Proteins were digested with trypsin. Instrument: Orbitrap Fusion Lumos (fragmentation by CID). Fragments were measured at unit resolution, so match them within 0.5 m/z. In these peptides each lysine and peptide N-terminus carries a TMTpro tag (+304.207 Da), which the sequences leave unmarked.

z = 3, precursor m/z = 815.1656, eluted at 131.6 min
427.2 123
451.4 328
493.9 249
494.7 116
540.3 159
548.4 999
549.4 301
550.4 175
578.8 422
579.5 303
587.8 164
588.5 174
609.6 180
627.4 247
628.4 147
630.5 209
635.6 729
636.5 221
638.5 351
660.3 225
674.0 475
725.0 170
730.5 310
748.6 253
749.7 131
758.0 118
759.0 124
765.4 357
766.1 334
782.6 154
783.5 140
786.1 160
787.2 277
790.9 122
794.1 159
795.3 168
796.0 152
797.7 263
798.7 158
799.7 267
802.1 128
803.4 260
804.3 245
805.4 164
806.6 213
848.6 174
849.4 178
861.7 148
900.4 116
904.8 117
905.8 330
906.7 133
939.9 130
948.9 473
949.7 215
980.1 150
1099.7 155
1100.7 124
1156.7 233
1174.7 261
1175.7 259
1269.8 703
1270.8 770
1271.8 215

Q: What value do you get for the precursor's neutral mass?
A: M = (m/z − 1.00728) × 3 = 2442.475 Da.

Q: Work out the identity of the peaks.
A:
y(1): 451.4
y(2): 548.4
y(4): 748.6
y(5): 861.7
y(8): 1174.7
b(4): 660.3
b(8): 1099.7
b(9) 2+: 578.8
b(10): 1269.8
b(14) 2+: 848.6
b(16) 2+: 948.9
y(3) or b(10) 2+: 635.6
b(9) or y(8)-H2O: 1156.7
y(2) 13C: 549.4
y(4) 13C: 749.7
b(8) 13C: 1100.7

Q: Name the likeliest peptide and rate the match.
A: INAGLNVIGIPSEIISPK, confident

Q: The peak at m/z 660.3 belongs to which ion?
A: m/z 660.3 corresponds to b(4), i.e. the first 4 residues (INAG), charge 1+.

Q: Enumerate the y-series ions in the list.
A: y1, y2, y4, y5 and y8.